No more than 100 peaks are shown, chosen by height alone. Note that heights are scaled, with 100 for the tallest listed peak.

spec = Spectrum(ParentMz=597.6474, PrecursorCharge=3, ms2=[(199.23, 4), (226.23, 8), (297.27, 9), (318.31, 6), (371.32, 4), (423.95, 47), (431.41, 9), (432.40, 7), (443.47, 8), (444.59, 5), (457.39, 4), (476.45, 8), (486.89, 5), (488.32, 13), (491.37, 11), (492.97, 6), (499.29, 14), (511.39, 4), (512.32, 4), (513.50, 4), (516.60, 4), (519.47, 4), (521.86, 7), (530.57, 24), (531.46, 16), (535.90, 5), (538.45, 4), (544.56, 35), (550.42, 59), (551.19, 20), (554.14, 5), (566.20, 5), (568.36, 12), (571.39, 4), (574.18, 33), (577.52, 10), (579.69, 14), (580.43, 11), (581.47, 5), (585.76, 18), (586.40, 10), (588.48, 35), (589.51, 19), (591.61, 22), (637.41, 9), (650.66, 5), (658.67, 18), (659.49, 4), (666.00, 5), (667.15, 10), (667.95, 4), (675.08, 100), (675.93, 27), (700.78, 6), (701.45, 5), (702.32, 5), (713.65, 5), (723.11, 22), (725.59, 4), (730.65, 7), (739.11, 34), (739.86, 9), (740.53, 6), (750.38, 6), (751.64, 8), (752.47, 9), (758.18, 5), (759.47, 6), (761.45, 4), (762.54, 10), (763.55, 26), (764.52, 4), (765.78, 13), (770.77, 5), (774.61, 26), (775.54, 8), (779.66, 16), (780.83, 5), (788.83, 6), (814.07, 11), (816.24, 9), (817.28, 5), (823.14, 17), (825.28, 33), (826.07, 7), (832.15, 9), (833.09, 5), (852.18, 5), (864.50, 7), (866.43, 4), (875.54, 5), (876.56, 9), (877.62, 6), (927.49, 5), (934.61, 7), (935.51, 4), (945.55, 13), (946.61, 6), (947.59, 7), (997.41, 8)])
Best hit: AATAKPFEEVRDELSK (0.99)
Calculated mass: 1789.9210 Da
Mass error: -0.4 ppm
Share of listed intensity explained: 38%
Bonds covered: 11 of 15
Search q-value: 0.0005
Peak identities: [(423.95, "y7^2"), (488.32, "y8^2"), (550.42, "y14^3"), (574.18, "y15^3"), (658.67, "b12^2"), (675.08, "y11^2"), (723.11, "b13^2"), (739.11, "y12^2"), (774.61, "y13^2"), (779.66, "b14^2"), (814.07, "b15-H2O^2"), (823.14, "b15^2"), (825.28, "y14^2"), (945.55, "b9"), (946.61, "b9 13C")]

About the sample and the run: The study covers Bathymodiolus thermophilus and Bathymodiolus azoricus. The protease here was trypsin. The fragment scans are low resolution (about ±0.5 m/z).